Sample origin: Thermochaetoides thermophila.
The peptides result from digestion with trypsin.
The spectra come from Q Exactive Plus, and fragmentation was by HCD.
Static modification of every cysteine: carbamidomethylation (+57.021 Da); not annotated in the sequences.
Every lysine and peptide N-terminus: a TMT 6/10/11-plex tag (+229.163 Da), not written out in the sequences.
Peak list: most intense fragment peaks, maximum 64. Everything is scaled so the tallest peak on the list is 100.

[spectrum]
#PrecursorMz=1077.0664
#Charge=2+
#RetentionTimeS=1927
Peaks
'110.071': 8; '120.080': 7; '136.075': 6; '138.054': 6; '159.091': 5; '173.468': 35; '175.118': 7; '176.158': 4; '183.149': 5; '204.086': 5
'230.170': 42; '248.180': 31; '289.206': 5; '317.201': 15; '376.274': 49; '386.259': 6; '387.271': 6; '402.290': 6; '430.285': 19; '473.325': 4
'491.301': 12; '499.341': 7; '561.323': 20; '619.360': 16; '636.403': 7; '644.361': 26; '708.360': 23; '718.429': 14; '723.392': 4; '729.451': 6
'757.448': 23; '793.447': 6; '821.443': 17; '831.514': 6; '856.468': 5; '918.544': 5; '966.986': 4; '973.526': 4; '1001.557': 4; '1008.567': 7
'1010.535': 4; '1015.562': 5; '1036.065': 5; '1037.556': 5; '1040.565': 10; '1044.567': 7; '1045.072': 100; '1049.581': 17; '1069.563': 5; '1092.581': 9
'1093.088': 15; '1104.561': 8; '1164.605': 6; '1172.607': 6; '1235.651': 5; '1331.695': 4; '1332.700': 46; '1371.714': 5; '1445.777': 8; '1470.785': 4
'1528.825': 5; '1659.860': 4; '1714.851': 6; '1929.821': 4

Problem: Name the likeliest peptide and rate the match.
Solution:
1. SLMM[+15.9949]LPADMSLVQDK - 0.90

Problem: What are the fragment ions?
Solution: y1 at 376.274, y2 at 491.301, y3 at 619.360, y4 at 718.429, y5 at 831.514, y6 at 918.544, y7 at 1049.581, y8 at 1164.605, y9 at 1235.651, y10 at 1332.700, y11 at 1445.777, y11 2+ at 723.392, b1 at 317.201, b2 at 430.285, b3 at 561.323, b4 at 708.360, b5 at 821.443, b8 at 1104.561, y12-CH4SO at 1528.825, y13-CH4SO at 1659.860, b4-CH4SO at 644.361, b5-CH4SO at 757.448, b8-CH4SO at 1040.565, b11-CH4SO at 1371.714, b12-CH4SO at 1470.785, a1 at 289.206, a2 at 402.290, a5 at 793.447, prec-CH4SO 2+ at 1045.072, cleaved tag at 230.170

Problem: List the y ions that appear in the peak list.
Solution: y1, y2, y3, y4, y5, y6, y7, y8, y9, y10 and y11.

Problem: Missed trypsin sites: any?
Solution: Missed cleavages: none.